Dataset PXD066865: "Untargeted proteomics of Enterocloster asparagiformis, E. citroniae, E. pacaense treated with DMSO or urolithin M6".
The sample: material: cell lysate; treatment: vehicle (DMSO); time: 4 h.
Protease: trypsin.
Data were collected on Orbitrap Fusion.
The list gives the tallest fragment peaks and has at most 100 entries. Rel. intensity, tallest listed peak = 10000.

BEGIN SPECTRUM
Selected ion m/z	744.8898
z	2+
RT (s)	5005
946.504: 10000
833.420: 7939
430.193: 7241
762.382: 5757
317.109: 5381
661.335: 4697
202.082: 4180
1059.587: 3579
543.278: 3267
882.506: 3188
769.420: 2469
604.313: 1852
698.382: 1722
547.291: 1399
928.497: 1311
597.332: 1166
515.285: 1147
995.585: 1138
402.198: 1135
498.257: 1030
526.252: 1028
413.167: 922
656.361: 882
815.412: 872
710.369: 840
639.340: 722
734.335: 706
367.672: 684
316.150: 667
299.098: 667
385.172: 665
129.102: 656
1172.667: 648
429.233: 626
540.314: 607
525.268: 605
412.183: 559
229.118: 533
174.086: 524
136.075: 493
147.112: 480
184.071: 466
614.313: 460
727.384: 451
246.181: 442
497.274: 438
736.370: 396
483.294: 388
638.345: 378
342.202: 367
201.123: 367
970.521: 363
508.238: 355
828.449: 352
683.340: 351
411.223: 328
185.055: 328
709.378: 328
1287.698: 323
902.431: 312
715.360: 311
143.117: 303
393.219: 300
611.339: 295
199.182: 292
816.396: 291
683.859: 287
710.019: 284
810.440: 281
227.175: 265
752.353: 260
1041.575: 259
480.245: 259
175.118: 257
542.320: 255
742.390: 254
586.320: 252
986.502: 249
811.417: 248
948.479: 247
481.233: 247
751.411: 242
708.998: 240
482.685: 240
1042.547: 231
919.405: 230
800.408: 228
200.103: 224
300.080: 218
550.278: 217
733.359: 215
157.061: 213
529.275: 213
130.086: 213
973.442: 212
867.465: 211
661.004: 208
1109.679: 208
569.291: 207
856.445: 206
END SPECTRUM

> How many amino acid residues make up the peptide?
15 residues.

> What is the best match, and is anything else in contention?
NSDLILATGGPGM[+15.9949]VK
Estimated confidence: almost certain, 99%

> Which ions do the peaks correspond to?
y1+ = 147.112; y2+ = 246.181; y3+ = 393.219; y5+ = 547.291; y6+ = 604.313; y7+ = 661.335; y8+ = 762.382; y9+ = 833.420; y10+ = 946.504; y11+ = 1059.587; y12+ = 1172.667; y13+ = 1287.698; b2+ = 202.082; b3+ = 317.109; b4+ = 430.193; b5+ = 543.278; b6+ = 656.361; b8+ = 828.449; y1-H2O+ = 129.102; y1-NH3+ = 130.086; y5-CH4SO+ = 483.294; y6-CH4SO+ = 540.314; y7-CH4SO+ = 597.332; y8-CH4SO+ = 698.382; y9-CH4SO+ = 769.420; y9-H2O+ = 815.412; y9-NH3+ = 816.396; y10-CH4SO+ = 882.506; y10-H2O+ = 928.497; y11-CH4SO+ = 995.585; y11-H2O+ = 1041.575; b2-H2O+ = 184.071; b2-NH3+ = 185.055; b3-H2O+ = 299.098; b3-NH3+ = 300.080; b4-H2O+ = 412.183; b4-NH3+ = 413.167; b5-H2O+ = 525.268; b5-NH3+ = 526.252; b6-H2O+ = 638.345; b6-NH3+ = 639.340; b7-NH3+ = 710.369; b8-H2O+ = 810.440; b8-NH3+ = 811.417; b9-H2O+ = 867.465; a2+ = 174.086; a4+ = 402.198; a5+ = 515.285; parent-NH3++ = 736.370; int LI-CO = 199.182; int DL-CO = 201.123; int LI = 227.175; int DL = 229.118; int SDL = 316.150; int DLI = 342.202; int SDLI = 429.233

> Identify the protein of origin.
Aldehyde-alcohol dehydrogenase (CLOSTASPAR_00305, C0CTK7, [Clostridium] asparagiforme), residues 199 to 213.

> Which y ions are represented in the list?
y1, y2, y3, y5, y6, y7, y8, y9, y10, y11, y12 and y13.

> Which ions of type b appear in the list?
b2, b3, b4, b5, b6 and b8.

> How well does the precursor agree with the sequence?
Calculated m/z: 744.8900; error: -0.2 ppm.